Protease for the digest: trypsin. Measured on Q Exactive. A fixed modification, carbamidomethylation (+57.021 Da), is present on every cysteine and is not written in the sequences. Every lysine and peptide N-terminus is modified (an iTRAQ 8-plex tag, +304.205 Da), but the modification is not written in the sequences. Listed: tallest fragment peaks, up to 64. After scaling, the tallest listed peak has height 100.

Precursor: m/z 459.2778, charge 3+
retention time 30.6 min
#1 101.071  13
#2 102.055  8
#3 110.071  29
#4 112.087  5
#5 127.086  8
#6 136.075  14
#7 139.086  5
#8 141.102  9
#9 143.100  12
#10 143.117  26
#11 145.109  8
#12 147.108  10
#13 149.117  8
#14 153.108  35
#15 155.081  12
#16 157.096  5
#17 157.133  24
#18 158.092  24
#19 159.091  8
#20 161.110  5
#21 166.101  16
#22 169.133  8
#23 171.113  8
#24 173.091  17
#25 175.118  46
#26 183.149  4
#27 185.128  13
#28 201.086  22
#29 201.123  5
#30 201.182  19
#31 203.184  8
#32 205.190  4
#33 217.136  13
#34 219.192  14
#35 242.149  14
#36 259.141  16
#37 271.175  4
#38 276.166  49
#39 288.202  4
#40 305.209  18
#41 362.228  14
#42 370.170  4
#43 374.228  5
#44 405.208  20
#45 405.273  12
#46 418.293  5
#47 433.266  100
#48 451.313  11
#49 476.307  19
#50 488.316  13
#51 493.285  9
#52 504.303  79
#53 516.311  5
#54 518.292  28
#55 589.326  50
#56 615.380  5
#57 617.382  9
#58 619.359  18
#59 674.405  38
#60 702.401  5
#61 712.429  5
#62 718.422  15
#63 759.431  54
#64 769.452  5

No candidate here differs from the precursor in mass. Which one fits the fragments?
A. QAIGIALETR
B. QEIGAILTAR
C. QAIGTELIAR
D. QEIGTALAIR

QAIGIALETR, labeled A. Matched b and y ions stand at 11 for A, 2 for B, 7 for C and 3 for D.

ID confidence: firm
Peak assignments: immonium Q at 101.071; immonium E at 102.055; immonium R-NH3 at 112.087; int IG-CO at 143.117; int AI-CO at 157.133; y1-NH3 at 158.092; int IG at 171.113; y1 at 175.118; int AI at 185.128; int AIG at 242.149; y2-NH3 at 259.141; y2 at 276.166; tag ion at 305.209; y3 at 405.208; a1 at 405.273; b1 at 433.266; a2 at 476.307; b2 at 504.303; y4 at 518.292; y5 at 589.326; b3 at 617.382; b4 at 674.405; y6 at 702.401; y7 at 759.431